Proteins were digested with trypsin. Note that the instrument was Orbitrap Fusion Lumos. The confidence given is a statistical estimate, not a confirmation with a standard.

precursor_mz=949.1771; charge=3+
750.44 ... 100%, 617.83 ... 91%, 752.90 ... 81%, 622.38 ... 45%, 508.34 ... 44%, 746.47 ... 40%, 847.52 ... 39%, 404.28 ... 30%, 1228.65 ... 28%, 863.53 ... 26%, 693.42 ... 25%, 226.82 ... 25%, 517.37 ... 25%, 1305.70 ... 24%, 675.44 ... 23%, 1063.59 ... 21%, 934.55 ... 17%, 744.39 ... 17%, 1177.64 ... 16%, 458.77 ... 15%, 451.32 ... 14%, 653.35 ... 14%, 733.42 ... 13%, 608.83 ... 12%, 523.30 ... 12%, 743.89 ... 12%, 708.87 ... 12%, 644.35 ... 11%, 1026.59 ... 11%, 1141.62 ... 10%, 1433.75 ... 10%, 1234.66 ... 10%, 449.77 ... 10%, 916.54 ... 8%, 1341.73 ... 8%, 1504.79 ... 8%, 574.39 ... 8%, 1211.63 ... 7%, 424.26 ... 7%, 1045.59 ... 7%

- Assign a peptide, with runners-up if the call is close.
  [TMTpro]-VIGTATSENGAQAISDYLGANGK[TMTpro] [0.99]

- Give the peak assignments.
  - b1, 404.28
- y1, 451.32
- y2, 508.34
- b2, 517.37
- b3, 574.39
- y3, 622.38
- b4, 675.44
- y4, 693.42
- y5-NH3, 733.42
- b5, 746.47
- y5, 750.44
- b6, 847.52
- y6, 863.53
- b7-H2O, 916.54
- b7, 934.55
- y7, 1026.59
- b8-H2O, 1045.59
- b8, 1063.59
- y8, 1141.62
- b9, 1177.64
- y9-NH3, 1211.63
- y9, 1228.65
- b10, 1234.66
- b11, 1305.70
- y10, 1341.73
- b12, 1433.75
- b13, 1504.79

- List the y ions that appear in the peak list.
  y1, y2, y3, y4, y5, y6, y7, y8, y9 and y10.

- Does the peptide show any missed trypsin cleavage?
  None.